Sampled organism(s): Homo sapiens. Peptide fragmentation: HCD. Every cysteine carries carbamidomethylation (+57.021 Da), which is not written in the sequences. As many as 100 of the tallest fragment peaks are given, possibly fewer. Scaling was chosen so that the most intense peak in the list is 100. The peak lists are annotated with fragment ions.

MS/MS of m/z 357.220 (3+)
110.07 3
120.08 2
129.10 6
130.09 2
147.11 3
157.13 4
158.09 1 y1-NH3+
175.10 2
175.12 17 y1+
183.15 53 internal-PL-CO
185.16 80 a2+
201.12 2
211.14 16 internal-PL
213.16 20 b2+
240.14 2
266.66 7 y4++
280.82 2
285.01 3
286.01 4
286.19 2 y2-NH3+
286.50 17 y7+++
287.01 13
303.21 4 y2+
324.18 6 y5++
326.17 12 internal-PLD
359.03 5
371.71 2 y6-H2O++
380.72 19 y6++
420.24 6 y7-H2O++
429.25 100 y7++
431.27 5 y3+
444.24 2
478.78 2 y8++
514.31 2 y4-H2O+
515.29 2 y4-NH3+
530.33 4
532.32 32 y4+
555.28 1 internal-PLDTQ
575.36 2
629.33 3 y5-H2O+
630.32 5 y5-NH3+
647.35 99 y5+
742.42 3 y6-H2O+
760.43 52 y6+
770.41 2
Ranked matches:
  IVPLDTQKR | 90%
Theoretical neutral mass: 1068.6291 Da
Intensity explained: 90%
Bonds covered: 8 of 8
Taxon: Homo sapiens
Neutral mass: 1068.638 Da
Stretches of unproven order: none